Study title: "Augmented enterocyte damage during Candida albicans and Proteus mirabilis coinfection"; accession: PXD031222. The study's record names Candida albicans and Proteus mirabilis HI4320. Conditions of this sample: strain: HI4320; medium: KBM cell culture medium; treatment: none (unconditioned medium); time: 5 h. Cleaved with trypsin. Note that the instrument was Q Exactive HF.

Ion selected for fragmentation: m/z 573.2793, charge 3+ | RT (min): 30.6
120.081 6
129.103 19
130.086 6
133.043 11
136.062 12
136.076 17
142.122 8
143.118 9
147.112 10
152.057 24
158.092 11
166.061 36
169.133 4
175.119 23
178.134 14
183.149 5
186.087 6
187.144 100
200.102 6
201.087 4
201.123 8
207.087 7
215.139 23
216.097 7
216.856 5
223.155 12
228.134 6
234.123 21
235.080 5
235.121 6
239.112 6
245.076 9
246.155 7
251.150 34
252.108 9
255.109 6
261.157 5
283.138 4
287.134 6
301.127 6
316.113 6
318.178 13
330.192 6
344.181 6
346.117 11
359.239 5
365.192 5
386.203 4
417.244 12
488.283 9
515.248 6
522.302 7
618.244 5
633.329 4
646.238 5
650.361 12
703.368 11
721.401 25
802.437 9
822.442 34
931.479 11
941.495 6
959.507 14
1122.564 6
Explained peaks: y1 at 175.119; y2 at 246.155; y3 at 359.239; y4 at 522.302; y5 at 650.361; y6 at 721.401; y7 at 822.442; y8 at 959.507; y9 at 1122.564; b2 at 251.150; b3 at 365.192; y1-NH3 at 158.092; y5-NH3 at 633.329; y8-H2O at 941.495; a2 at 223.155; internal NAC(cam) at 346.117; Imm-C(cam) at 133.043; Imm-Y at 136.076
Ranking:
1. IHNAC(cam)YHTAQYLAR [99%]
Molecular formula: C75H112N24O21S | Theoretical neutral mass: 1716.8155 Da | Precursor mass error: +0.4 ppm | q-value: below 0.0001 | Taxon: Proteus mirabilis | Observed mass: 1716.816 Da
Apparently also in the isolation window: TIEVSQAVGNK/2 at m/z 573.31, with y1 at 147.112; b2 at 215.139; y2 at 261.157; y3 at 318.178; b3 at 344.181; y4 at 417.244; y5 at 488.283; y7 at 703.368; y8 at 802.437; y9 at 931.479